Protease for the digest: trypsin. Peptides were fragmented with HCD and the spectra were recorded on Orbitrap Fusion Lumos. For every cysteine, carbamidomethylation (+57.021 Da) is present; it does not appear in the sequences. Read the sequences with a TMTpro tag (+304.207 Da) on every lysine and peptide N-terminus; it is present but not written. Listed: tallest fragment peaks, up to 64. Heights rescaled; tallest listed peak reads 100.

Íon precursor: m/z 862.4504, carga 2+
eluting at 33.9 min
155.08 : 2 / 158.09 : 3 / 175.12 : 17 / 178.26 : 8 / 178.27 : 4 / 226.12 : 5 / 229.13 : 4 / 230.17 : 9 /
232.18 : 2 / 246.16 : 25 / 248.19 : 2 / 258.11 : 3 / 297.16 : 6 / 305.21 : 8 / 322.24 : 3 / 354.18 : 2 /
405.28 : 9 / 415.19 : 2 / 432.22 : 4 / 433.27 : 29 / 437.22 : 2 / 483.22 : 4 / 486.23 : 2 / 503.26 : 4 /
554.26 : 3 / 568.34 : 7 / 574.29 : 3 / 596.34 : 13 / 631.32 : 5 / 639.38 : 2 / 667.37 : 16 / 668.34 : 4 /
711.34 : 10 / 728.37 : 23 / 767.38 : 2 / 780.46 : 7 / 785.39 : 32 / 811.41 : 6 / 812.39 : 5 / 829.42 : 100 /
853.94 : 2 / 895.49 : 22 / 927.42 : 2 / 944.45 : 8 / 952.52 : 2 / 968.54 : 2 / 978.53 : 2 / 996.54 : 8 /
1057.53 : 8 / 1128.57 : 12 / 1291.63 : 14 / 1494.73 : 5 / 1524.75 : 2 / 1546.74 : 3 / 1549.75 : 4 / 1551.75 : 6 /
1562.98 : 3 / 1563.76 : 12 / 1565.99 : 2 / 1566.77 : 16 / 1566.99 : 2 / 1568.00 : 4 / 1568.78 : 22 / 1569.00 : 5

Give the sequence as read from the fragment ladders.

Since the precursor at m/z 862.4504 has charge 2+, its neutral mass is 1722.886 Da.

Starting from water plus a proton (19.018), the y series reads from the C-terminus:
y1 175.12: +156.10 = R
y2 246.16: +71.04 = A
y(n) 432.22: +186.06 = perhaps W, or A + D, or E + G (order unknown)
y(n) 503.26: +71.04 = A
y(n) 574.29: +71.03 = A
y(n) 631.32: +57.03 = G
y(n) 728.37: +97.05 = P
y(n) 829.42: +101.05 = T
y(n) 944.45: +115.03 = D
y(n) 1057.53: +113.08 = L/I
y(n) 1128.57: +71.04 = A
y(n) 1291.63: +163.06 = Y
MH+ exceeds the last y ion by 432.26, corresponding to Q with the terminal +304.21

For the b series, read from the N-terminus and start from a proton (1.007):
b1 433.27: +432.26 = Q with the terminal +304.21
b2 596.34: +163.07 = Y
b3 667.37: +71.03 = A
b4 780.46: +113.09 = L/I
b5 895.49: +115.03 = D
b6 996.54: +101.05 = T

These steps get as far as QYALDTPGAA<186.06>AR, leaving the gaps open. Any L could be I.

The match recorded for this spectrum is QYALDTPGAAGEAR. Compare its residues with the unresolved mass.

- GE: calculated 186.064, observed 186.06
Whole peptide: calculated 1722.886 Da, measured 1722.886.

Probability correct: 0.99
Peak annotations: y1 175.12 | y2 246.16 | y4 432.22 | y5 503.26 | y6 574.29 | y7 631.32 | y8 728.37 | y9 829.42 | y10 944.45 | y11 1057.53 | y12 1128.57 | y13 1291.63 | b1 433.27 | b2 596.34 | b3 667.37 | b4 780.46 | b5 895.49 | b6 996.54 | y1-NH3 158.09 | y2-NH3 229.13 | y4-NH3 415.19 | y5-NH3 486.23 | y8-NH3 711.34 | y9-H2O 811.41 | y9-NH3 812.39 | y10-NH3 927.42 | b6-H2O 978.53 | a1 405.28 | a2 568.34 | a3 639.38 | a6 968.54 | prec-NH3^2+ 853.94 | int(PG) 155.08 | int(PGA) 226.12 | int(AGE) 258.11 | int(PGAA) 297.16 | int(PGAAG) 354.18 | int(PGAAGE) 483.22 | cleaved tag 305.21